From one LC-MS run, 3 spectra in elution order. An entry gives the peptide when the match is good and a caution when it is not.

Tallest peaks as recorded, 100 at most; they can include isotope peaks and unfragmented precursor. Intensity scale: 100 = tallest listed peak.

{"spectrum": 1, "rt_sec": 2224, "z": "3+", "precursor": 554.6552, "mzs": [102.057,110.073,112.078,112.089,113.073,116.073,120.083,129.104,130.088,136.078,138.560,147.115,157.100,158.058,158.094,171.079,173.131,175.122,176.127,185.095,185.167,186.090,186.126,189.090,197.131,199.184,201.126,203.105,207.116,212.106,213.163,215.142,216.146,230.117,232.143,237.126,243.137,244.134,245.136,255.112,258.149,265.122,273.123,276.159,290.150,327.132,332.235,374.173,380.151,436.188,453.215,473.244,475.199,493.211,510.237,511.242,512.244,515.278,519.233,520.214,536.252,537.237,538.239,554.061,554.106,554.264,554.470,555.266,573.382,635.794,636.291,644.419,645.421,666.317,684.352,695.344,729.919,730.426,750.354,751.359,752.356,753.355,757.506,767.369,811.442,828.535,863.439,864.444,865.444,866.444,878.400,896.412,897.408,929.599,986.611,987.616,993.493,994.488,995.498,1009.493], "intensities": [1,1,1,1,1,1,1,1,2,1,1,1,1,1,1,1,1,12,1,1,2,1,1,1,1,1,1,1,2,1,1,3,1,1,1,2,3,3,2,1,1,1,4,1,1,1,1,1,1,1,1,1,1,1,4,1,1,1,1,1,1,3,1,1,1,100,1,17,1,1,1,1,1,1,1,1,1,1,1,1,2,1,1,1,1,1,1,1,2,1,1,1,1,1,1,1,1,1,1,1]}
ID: TTSTANVGTALALQGKK at M+1 (90%)
PTMs: none
Order not shown by the fragments: S3-V7, L13-Q14, G15-K16
Marked peaks: [(130.088, "y1-NH3"), (986.611, "y10"), (203.105, "b2"), (129.104, "y1-H2O"), (147.115, "y1"), (644.419, "y6"), (987.616, "y10 M+1"), (185.095, "b2-H2O"), (757.506, "y7"), (573.382, "y5"), (729.919, "y15++"), (730.426, "y15++ M+1"), (828.535, "y8"), (332.235, "y3"), (929.599, "y9"), (645.421, "y6 M+1")]

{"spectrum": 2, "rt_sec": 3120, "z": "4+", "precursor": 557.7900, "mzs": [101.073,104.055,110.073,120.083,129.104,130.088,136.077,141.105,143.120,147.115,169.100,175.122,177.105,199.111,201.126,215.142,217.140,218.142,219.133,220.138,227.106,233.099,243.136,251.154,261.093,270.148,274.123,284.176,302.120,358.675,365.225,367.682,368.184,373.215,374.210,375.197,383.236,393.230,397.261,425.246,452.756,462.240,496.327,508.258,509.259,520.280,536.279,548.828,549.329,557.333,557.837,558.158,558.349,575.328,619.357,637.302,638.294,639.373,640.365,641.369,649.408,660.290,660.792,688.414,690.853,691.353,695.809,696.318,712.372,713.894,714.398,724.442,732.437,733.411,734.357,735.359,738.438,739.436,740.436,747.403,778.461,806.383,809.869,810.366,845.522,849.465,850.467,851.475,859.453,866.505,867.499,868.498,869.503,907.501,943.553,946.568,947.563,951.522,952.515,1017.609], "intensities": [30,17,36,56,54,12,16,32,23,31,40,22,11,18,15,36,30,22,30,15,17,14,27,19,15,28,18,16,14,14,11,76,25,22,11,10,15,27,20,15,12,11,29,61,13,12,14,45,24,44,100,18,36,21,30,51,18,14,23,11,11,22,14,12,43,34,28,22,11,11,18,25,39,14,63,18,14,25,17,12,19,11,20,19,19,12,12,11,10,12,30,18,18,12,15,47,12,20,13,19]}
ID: GFKEILNGKYDDLPEDAFR at M+1 (99%)
PTMs: none
Order not shown by the fragments: G1-E4, N7-D12, A17-F18
Marked peaks: [(367.682, "y6++"), (734.357, "y6"), (508.258, "y4"), (120.083, "Imm-F"), (637.302, "y5"), (690.853, "b12++"), (691.353, "b12++ M+1"), (393.230, "y3"), (368.184, "y6++ M+1"), (175.122, "y1"), (575.328, "b5"), (735.359, "y6 M+1"), (136.077, "Imm-Y"), (358.675, "y6-H2O++"), (509.259, "y4 M+1"), (688.414, "b6"), (747.403, "b13++"), (177.105, "a2"), (462.240, "b4")]

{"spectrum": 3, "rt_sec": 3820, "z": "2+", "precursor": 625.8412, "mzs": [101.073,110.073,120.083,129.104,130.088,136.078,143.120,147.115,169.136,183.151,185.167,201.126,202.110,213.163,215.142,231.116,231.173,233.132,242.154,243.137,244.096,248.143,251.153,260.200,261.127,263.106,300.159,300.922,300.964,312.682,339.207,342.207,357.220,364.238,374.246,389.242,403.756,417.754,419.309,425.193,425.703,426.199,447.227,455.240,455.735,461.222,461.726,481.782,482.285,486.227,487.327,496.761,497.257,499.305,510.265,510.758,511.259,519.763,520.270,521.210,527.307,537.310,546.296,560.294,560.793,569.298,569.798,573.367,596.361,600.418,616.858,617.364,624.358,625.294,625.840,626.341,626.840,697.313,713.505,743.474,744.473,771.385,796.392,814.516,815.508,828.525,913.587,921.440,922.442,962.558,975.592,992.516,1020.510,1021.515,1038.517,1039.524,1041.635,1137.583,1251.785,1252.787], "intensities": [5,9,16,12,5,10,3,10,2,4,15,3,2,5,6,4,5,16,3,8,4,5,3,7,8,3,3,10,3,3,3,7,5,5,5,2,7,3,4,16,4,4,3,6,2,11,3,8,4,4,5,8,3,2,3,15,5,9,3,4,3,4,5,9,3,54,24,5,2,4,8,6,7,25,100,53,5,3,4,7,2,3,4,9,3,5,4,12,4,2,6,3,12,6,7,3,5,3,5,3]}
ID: LVEIVEEAVVI with a calcium ion in place of two protons (+37.947 Da); the site is not settled (40%)
Marked peaks: [(625.840, "p++"), (626.341, "p++ M+1"), (185.167, "a2"), (921.440, "b8"), (1020.510, "b9"), (1038.517, "y9"), (342.207, "b3"), (1021.515, "b9 M+1"), (213.163, "b2"), (626.840, "p++ M+2"), (231.173, "y2"), (922.442, "b8 M+1"), (796.392, "y7"), (1137.583, "y10"), (992.516, "a9"), (1039.524, "y9 M+1"), (697.313, "y6")]

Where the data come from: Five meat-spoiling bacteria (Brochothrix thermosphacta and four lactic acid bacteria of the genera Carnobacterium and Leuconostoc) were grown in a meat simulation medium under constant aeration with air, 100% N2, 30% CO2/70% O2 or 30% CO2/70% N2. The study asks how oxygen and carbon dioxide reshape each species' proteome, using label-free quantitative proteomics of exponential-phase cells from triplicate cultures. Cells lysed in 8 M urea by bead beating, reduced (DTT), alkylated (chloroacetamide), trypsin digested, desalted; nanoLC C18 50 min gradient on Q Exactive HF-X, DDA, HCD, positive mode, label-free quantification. Recorded for this sample: material: bacterial cells; medium: meat simulation medium; time: exponential growth phase. Digest: trypsin. Acquisition details: instrument Q Exactive HF-X, fragmentation HCD.